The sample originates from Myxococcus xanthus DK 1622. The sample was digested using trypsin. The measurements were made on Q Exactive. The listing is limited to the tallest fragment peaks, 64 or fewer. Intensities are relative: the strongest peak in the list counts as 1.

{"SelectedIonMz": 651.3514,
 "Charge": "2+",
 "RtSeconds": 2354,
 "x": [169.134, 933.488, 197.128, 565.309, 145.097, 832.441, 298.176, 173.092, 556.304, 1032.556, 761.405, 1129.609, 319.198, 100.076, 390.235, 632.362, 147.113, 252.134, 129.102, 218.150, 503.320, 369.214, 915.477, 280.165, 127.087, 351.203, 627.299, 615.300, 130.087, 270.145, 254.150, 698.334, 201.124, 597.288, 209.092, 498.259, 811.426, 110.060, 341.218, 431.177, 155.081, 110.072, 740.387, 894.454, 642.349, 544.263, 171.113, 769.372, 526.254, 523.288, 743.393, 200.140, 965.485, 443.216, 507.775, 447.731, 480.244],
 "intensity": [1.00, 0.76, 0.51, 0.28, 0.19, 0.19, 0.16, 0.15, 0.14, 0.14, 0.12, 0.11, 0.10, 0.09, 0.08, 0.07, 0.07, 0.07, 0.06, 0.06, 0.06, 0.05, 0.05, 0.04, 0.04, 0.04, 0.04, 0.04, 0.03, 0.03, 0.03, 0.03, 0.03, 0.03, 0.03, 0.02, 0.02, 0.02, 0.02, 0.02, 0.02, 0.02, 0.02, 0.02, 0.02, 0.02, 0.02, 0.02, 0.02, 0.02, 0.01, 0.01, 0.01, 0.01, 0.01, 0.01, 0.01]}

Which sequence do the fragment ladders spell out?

The uncharged mass of the precursor at m/z 651.3514 (2+) is 1300.688 Da.

y ladder, read from the C-terminal end, beginning with water plus a proton (19.018):
y1 147.113: +128.095 = K
y2 218.150: +71.037 = A
y3 319.198: +101.048 = T
y4 390.235: +71.037 = A
y5 503.320: +113.085 = L/I
y6 632.362: +129.042 = E
y7 761.405: +129.043 = E
y8 832.441: +71.036 = A
y9 933.488: +101.047 = T
y10 1032.556: +99.068 = V
y11 1129.609: +97.053 = P
What remains between the final y ion and the whole peptide (MH+)? 172.09 = possibly A + T

b ladder from the N-terminus, baseline proton = 1.007:
b2 173.092: +172.085 = possibly A + T
b3 270.145: +97.053 = P
b4 369.214: +99.069 = V

Putting the steps together: [gap 172.085]PVTAEELATAK. This is not a full sequence. Read L as L or I.

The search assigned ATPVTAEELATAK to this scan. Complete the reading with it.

172.085: AT, 172.085 by calculation
The whole peptide comes to 1300.687 Da, against 1300.688 measured.

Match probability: 0.99
Fragment matches:
129.102	y1-H2O
130.087	y1-NH3
145.097	a2
147.113	y1
155.081	b2-H2O
169.134	int. PV-CO
173.092	b2
197.128	int. PV
200.140	y2-H2O
201.124	y2-NH3
218.150	y2
252.134	b3-H2O
270.145	b3
280.165	int. TPV-H2O
298.176	int. TPV
319.198	y3
341.218	a4
351.203	b4-H2O
369.214	b4
390.235	y4
431.177	int. TAEE
443.216	int. AEEL
498.259	int. PVTAE
503.320	y5
507.775	y10-H2O++
523.288	b6-H2O
556.304	y11-H2O++
565.309	y11++
627.299	int. PVTAEE
632.362	y6
642.349	p-H2O++
743.393	y7-H2O
761.405	y7
832.441	y8
894.454	b9-H2O
915.477	y9-H2O
933.488	y9
1032.556	y10
1129.609	y11